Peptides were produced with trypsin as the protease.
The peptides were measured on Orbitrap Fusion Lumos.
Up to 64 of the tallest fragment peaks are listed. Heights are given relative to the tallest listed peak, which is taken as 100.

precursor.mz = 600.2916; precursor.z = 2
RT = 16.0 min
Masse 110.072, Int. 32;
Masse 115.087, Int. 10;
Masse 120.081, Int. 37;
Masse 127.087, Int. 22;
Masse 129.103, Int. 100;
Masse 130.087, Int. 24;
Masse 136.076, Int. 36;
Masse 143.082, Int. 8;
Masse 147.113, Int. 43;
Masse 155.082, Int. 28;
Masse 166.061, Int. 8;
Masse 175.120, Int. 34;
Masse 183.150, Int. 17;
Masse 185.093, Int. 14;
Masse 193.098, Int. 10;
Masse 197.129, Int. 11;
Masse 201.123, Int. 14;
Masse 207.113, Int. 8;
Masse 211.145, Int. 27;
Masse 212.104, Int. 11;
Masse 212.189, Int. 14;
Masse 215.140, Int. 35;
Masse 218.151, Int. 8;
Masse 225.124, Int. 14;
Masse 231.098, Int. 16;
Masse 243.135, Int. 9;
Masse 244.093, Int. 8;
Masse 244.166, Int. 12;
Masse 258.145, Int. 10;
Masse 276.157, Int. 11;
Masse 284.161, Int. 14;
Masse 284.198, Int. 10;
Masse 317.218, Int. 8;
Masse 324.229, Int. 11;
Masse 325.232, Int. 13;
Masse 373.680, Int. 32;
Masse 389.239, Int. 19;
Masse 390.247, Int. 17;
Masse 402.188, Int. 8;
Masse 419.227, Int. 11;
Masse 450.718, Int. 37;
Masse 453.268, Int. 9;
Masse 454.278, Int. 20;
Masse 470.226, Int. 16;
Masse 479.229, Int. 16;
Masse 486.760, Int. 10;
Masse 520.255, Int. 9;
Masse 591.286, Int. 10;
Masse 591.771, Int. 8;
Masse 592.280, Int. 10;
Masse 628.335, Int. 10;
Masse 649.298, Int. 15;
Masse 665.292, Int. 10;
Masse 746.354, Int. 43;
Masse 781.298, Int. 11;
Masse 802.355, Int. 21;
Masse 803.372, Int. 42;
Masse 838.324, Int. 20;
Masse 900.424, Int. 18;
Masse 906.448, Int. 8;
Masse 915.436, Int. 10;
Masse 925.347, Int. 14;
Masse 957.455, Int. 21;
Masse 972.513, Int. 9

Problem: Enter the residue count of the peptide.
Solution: Length: 13 residues.

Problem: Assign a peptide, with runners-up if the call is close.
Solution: ELGPGPGGDMAAK (firm)

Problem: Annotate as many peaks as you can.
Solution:
y1-H2O	129.103
y1-NH3	130.087
y1	147.113
y2-NH3	201.123
internal GPG	212.104
a2	215.140
y2	218.151
b2-H2O	225.124
b2	243.135
y8 2+	373.680
y9 2+	402.188
y10 2+	450.718
y11-H2O 2+	470.226
y11 2+	479.229
precursor-H2O 2+	591.286
y6	592.280
y7	649.298
y8	746.354
y9	803.372
y10	900.424
y11	957.455